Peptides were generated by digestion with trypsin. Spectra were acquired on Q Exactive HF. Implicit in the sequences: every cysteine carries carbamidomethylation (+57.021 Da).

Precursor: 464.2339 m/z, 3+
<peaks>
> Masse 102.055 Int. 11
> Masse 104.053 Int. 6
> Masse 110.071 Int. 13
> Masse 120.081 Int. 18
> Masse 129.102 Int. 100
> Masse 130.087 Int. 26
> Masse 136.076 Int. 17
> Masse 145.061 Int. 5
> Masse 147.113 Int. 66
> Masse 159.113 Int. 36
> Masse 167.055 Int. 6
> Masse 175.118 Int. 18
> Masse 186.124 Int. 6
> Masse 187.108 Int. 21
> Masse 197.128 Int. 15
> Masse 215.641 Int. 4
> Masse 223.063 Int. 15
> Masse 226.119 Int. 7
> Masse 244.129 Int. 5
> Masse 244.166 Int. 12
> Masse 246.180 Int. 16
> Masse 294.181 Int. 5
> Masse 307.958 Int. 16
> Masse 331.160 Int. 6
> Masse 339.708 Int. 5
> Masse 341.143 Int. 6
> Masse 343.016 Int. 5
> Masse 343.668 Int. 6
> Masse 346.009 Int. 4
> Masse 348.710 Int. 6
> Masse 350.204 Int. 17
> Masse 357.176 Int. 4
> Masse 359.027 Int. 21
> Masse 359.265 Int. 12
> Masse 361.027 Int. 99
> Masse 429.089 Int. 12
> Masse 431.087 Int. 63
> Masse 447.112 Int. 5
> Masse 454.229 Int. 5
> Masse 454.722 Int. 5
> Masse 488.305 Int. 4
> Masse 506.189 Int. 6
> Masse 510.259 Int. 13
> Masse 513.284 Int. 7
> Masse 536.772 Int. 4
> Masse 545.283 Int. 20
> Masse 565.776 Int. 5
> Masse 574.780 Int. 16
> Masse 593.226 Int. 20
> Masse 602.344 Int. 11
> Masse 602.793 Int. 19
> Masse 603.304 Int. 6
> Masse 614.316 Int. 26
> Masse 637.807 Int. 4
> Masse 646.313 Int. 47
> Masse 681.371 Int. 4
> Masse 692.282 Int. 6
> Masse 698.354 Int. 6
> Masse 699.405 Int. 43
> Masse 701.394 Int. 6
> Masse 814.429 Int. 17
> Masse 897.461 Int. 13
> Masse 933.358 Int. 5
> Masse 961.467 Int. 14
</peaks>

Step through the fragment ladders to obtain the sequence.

The neutral mass calculated from the precursor m/z 464.2339 and charge 3+ is 1389.680 Da.

Series: y; read from: C-terminus; start: water plus a proton (19.018):
y1 147.113: +128.095 = K
y2 246.180: +99.067 = V
y3 359.265: +113.085 = L/I
y4 488.305: +129.040 = E
y5 602.344: +114.039 = N
y6 699.405: +97.061 = P
y7 814.429: +115.024 = D
y8 961.467: +147.038 = M(+15.99)
Delta (MH+ - last y): 429.22 = a gap of unknown composition

The b series goes from the N-terminus, and its starting value is a proton (1.007):
b2 187.108: +186.101 = a mass that would fit S + V
b? 692.282: +505.174 = a gap of unknown composition

Across the two ladders, b 187.108 to the complement of y 961.467: 243.12 = a mass that would fit D + K, or G + W, or R + S

Putting the steps together: [186.101][243.12]M(ox)DPNELVK. This is not a full sequence. L is written for L/I.

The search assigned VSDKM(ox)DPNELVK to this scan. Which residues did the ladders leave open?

Gap 186.101 -> VS (186.100)
Gap 243.12 -> DK (243.122)
Total: 1389.681 Da calculated, 1389.680 Da from the precursor.

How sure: 0.99
What each peak is: 102.055 = immonium E, 104.053 = immonium M, 129.102 = y1-H2O, 130.087 = y1-NH3, 147.113 = y1, 159.113 = a2, 187.108 = b2, 246.180 = y2, 331.160 = int(SDK), 341.143 = int(PNE), 350.204 = y6++, 357.176 = int(NEL), 359.265 = y3, 454.229 = int(PNEL), 488.305 = y4, 506.189 = int(DKM(ox)D), 513.284 = y9-CH4SO++, 536.772 = y9-NH3++, 545.283 = y9++, 602.344 = y5, 602.793 = y10++, 614.316 = y11-CH4SO++, 637.807 = y11-NH3++, 646.313 = y11++, 692.282 = b6, 699.405 = y6, 814.429 = y7, 897.461 = y8-CH4SO, 961.467 = y8